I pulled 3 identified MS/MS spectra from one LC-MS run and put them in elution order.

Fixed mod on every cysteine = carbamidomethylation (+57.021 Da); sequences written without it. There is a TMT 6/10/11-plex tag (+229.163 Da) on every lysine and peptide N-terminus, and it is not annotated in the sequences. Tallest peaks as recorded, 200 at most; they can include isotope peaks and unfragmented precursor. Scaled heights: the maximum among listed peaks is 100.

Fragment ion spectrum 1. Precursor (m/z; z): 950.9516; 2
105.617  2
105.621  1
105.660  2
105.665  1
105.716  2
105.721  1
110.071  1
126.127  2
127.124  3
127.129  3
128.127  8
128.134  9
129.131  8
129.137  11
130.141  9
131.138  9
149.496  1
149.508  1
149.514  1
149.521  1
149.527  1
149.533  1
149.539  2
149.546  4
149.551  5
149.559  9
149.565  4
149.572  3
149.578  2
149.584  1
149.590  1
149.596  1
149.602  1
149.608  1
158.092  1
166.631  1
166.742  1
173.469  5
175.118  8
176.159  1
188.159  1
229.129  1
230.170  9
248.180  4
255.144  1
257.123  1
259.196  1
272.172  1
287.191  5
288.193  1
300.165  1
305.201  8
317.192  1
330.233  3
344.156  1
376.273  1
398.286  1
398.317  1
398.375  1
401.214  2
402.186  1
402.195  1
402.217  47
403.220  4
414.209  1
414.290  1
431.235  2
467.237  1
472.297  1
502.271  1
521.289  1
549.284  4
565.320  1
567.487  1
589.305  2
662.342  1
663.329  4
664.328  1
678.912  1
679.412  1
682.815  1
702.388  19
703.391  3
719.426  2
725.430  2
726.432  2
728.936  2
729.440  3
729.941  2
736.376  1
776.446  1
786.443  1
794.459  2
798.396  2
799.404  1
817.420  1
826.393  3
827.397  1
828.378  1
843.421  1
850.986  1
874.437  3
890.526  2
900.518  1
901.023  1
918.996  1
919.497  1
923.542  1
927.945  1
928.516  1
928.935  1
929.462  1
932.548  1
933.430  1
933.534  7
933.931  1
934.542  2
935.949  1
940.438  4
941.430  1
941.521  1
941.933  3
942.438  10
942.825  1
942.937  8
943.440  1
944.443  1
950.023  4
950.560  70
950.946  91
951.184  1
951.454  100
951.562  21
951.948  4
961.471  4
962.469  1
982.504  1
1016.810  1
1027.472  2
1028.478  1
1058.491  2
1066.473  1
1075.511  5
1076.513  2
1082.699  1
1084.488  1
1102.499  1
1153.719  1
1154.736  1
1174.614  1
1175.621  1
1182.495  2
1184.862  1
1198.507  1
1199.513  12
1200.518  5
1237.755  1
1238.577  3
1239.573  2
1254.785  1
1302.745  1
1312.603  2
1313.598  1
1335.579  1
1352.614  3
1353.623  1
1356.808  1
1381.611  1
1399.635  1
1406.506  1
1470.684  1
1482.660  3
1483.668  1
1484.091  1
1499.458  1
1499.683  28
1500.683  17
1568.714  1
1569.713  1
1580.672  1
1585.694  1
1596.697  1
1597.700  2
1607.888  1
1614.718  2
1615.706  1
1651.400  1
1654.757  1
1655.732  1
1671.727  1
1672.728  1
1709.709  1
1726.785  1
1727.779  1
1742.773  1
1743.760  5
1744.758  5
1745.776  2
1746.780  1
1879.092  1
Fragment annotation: {"175.12": "y1", "317.19": "y3", "431.24": "y4", "502.27": "y5", "589.31": "y6", "702.39": "y7", "817.42": "y8", "874.44": "y9", "961.47": "y10", "1075.51": "y11", "1238.58": "y12", "1352.61": "y13", "1499.68": "y14", "1614.72": "y15", "287.19": "b1", "402.22": "b2", "549.28": "b3", "663.33": "b4", "826.39": "b5", "940.44": "b6", "1027.47": "b7", "1084.49": "b8", "1199.51": "b9", "1312.60": "b10", "1399.64": "b11", "1470.68": "b12", "1655.73": "b14", "1726.79": "b15", "158.09": "y1-NH3", "229.13": "y2-NH3", "300.17": "y3-NH3", "414.21": "y4-NH3", "1058.49": "y11-NH3", "1335.58": "y13-NH3", "1482.66": "y14-NH3", "1596.70": "y15-H2O", "1597.70": "y15-NH3", "1066.47": "b8-H2O", "1182.50": "b9-NH3", "1381.61": "b11-H2O", "259.20": "a1", "521.29": "a3", "798.40": "a5", "942.44": "precursor-NH3^2", "950.95": "precursor^2", "257.12": "internal ANA", "344.16": "internal SANA", "230.17": "whole tag", "126.13": "reporter", "127.12": "reporter", "127.13": "reporter", "128.13": "reporter", "128.13": "reporter", "129.13": "reporter", "129.14": "reporter", "130.14": "reporter", "131.14": "reporter", "288.19": "b1 iso1", "403.22": "b2 iso1", "664.33": "b4 iso1", "703.39": "y7 iso1", "799.40": "a5 iso1", "827.40": "b5 iso1", "942.94": "precursor-NH3^2 iso1", "943.44": "precursor-NH3^2 iso2", "951.45": "precursor^2 iso1", "951.95": "precursor^2 iso2", "962.47": "y10 iso1", "1028.48": "b7 iso1", "1076.51": "y11 iso1", "1200.52": "b9 iso1", "1239.57": "y12 iso1", "1313.60": "b10 iso1", "1353.62": "y13 iso1", "1483.67": "y14-NH3 iso1", "1500.68": "y14 iso1", "1727.78": "b15 iso1"}
Likeliest peptide: GN(deam)FNYNSGDISANAAR, 99%

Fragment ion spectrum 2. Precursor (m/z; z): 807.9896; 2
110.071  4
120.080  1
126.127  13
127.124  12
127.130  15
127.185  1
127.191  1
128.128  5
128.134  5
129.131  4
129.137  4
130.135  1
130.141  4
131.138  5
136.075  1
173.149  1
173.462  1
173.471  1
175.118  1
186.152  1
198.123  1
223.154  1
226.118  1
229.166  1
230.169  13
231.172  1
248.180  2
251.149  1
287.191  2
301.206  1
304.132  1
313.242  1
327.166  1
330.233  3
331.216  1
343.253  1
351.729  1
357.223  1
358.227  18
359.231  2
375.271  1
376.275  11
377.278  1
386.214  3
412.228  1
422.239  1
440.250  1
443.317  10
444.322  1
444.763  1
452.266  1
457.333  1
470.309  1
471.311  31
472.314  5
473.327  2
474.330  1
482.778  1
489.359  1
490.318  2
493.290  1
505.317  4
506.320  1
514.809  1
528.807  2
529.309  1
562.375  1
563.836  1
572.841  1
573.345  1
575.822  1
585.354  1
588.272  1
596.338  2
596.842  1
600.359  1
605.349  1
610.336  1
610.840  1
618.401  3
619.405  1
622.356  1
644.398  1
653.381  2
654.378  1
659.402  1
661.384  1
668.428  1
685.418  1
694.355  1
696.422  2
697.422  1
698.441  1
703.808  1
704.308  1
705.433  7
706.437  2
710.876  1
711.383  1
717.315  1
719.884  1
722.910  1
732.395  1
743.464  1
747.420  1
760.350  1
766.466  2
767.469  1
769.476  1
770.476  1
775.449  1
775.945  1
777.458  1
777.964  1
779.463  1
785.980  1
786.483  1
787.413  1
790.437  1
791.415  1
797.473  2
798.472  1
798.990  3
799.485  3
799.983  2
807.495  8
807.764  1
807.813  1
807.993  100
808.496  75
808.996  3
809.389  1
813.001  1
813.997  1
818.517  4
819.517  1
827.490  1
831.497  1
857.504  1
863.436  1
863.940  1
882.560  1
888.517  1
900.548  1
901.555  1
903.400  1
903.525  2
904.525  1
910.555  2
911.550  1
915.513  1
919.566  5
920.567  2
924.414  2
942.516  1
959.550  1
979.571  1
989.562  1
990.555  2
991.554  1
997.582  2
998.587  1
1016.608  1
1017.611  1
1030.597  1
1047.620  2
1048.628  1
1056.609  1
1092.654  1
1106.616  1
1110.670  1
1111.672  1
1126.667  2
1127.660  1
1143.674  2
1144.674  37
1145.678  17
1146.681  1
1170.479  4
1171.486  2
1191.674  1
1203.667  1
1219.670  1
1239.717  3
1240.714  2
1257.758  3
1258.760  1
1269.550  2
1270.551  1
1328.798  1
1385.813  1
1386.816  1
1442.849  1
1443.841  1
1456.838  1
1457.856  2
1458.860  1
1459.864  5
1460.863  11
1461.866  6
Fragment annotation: {"376.28": "y1", "505.32": "y2", "618.40": "y3", "705.43": "y4", "818.52": "y5", "919.57": "y6", "1047.62": "y7", "1144.67": "y8", "572.84": "y8^2", "1257.76": "y9", "1328.80": "y10", "287.19": "b1", "358.23": "b2", "471.31": "b3", "696.42": "b5", "797.47": "b6", "910.56": "b7", "997.58": "b8", "1110.67": "b9", "1239.72": "b10", "1030.60": "y7-NH3", "1126.67": "y8-H2O", "563.84": "y8-H2O^2", "779.46": "b6-H2O", "979.57": "b8-H2O", "1092.65": "b9-H2O", "330.23": "a2", "443.32": "a3", "668.43": "a5", "769.48": "a6", "882.56": "a7", "798.99": "precursor-H2O^2", "807.99": "precursor^2", "198.12": "internal PQ-CO", "226.12": "internal PQ", "327.17": "internal PQT", "440.25": "internal IPQT", "230.17": "whole tag", "126.13": "reporter", "127.12": "reporter", "127.13": "reporter", "128.13": "reporter", "128.13": "reporter", "129.13": "reporter", "129.14": "reporter", "130.14": "reporter", "130.14": "reporter", "131.14": "reporter", "231.17": "whole tag iso1", "359.23": "b2 iso1", "377.28": "y1 iso1", "444.32": "a3 iso1", "472.31": "b3 iso1", "506.32": "y2 iso1", "573.35": "y8^2 iso1", "619.41": "y3 iso1", "697.42": "b5 iso1", "706.44": "y4 iso1", "770.48": "a6 iso1", "798.47": "b6 iso1", "799.49": "precursor-H2O^2 iso1", "799.98": "precursor-H2O^2 iso2", "808.50": "precursor^2 iso1", "809.00": "precursor^2 iso2", "819.52": "y5 iso1", "911.55": "b7 iso1", "920.57": "y6 iso1", "998.59": "b8 iso1", "1048.63": "y7 iso1", "1111.67": "b9 iso1", "1145.68": "y8 iso1", "1146.68": "y8 iso2", "1240.71": "b10 iso1", "1258.76": "y9 iso1"}
Likeliest peptide: GAIPQTLSLEK, 99%

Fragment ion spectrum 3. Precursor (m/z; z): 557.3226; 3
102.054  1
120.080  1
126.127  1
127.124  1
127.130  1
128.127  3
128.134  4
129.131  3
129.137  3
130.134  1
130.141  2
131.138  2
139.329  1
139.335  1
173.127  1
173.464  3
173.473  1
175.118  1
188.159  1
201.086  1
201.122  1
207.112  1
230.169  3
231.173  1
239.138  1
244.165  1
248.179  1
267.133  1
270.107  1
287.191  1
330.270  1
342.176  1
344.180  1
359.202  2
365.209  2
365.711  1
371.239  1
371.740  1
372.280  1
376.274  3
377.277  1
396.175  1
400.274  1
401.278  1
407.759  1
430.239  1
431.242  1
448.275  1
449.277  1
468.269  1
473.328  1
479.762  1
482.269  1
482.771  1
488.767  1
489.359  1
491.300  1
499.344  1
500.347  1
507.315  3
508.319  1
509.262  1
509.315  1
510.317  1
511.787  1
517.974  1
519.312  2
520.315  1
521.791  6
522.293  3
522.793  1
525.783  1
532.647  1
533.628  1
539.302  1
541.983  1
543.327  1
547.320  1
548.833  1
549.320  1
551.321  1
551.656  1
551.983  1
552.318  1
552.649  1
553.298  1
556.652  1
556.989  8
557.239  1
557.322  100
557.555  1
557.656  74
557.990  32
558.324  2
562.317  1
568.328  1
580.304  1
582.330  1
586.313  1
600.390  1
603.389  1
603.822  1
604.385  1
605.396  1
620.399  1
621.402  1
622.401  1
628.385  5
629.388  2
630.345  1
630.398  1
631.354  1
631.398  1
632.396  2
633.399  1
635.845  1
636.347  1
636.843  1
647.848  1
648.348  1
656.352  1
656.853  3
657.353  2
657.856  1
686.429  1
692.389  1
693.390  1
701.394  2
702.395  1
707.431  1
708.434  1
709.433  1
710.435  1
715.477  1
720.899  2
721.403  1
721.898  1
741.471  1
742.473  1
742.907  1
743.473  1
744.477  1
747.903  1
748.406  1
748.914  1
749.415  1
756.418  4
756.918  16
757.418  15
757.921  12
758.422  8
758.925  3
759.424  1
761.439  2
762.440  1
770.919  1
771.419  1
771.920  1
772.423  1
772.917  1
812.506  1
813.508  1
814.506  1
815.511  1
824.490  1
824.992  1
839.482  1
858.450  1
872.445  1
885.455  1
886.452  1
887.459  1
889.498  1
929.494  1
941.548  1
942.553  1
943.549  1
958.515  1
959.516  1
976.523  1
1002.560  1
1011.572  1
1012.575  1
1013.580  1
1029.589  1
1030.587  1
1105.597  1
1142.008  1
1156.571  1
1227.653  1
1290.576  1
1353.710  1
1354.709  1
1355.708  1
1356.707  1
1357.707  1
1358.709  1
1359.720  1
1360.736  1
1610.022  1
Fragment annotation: {"376.27": "y1", "507.32": "y2", "620.40": "y3", "707.43": "y4", "858.45": "y5", "929.49": "y6", "521.79": "y7^2", "586.31": "y8^2", "635.85": "y9^2", "692.39": "y10^2", "287.19": "b1", "400.27": "b2", "499.34": "b3", "628.39": "b4", "741.47": "b5", "812.51": "b6", "372.28": "a2", "600.39": "a4", "551.32": "precursor-H2O^3", "557.32": "precursor^3", "102.05": "E immonium", "230.17": "whole tag", "126.13": "reporter", "127.12": "reporter", "127.13": "reporter", "128.13": "reporter", "128.13": "reporter", "129.13": "reporter", "129.14": "reporter", "130.13": "reporter", "130.14": "reporter", "131.14": "reporter", "231.17": "whole tag iso1", "377.28": "y1 iso1", "401.28": "b2 iso1", "500.35": "b3 iso1", "508.32": "y2 iso1", "522.29": "y7^2 iso1", "522.79": "y7^2 iso2", "551.66": "precursor-H2O^3 iso1", "557.66": "precursor^3 iso1", "557.99": "precursor^3 iso2", "558.32": "precursor^3 iso3", "621.40": "y3 iso1", "622.40": "y3 iso2", "629.39": "b4 iso1", "636.35": "y9^2 iso1", "636.84": "y9^2 iso2", "708.43": "y4 iso1", "709.43": "y4 iso2", "710.44": "y4 iso3"}
Likeliest peptide: GLVEIAESIMK with a sodium ion in place of a proton (+21.982 Da); the site is not settled, 90%

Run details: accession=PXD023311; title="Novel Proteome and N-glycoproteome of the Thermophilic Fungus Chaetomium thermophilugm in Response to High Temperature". The biological source of the sample is Thermochaetoides thermophila. Sample details: strain: CGMCC 3.17990; material: mycelium; medium: CCM medium; time: 3 days growth; temperature: 30, 50 and 55 °C mixed in one TMT set; fraction: 12. Protease: trypsin. The fragmentation method was HCD, and the measurements were made on Q Exactive Plus.